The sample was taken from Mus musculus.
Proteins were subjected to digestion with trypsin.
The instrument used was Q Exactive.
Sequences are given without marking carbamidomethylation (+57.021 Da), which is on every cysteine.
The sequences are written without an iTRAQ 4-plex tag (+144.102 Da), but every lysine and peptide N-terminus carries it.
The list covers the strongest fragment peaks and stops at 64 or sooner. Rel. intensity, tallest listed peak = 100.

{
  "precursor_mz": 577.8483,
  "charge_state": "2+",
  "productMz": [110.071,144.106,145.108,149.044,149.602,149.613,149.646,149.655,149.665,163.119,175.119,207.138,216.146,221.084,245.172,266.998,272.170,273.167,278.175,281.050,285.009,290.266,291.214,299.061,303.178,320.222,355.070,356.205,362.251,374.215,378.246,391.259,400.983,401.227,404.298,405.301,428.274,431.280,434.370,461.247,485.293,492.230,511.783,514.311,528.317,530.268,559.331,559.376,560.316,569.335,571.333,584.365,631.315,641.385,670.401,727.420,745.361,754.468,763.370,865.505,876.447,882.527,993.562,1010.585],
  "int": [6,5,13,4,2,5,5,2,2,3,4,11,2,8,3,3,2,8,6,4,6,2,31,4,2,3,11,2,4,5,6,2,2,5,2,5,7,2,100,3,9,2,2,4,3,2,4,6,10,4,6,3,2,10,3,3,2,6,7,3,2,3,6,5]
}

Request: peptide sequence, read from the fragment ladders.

Precursor m/z = 577.8483, charge = 2+, neutral mass = 1153.682 Da.

y series, C-terminal end first, starting from the mass of water plus a proton (19.018):
y1 291.214: +272.196 = K(+144.10)
y2 428.274: +137.060 = H
y3 485.293: +57.019 = G
y4 584.365: +99.072 = V
y5 641.385: +57.020 = G
y6 754.468: +113.083 = L/I
y7 882.527: +128.059 = Q
From the last y ion up to MH+: 272.16 = Q with the terminal +144.10

b series, reading in from the N-terminus, initial value a proton (1.007):
b1 273.167: +272.160 = Q with the terminal +144.10
b2 401.227: +128.060 = Q
b3 514.311: +113.084 = L/I
b4 571.333: +57.022 = G
b5 670.401: +99.068 = V
b6 727.420: +57.019 = G
From the last b ion to the whole peptide (MH+ - H2O): 409.26 = a mass that would fit H + K(+144.10)

Peptide: QQLGVGHK | calculated mass: 1153.681 Da. The mass differences alone cannot distinguish L from I.

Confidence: firm
Fragment assignments: 291.214 y1, 428.274 y2, 485.293 y3, 584.365 y4, 641.385 y5, 754.468 y6, 882.527 y7, 273.167 b1, 401.227 b2, 514.311 b3, 571.333 b4, 670.401 b5, 727.420 b6, 865.505 y7-NH3, 245.172 a1, 569.335 parent-NH3²⁺, 110.071 imm H, 145.108 tag ion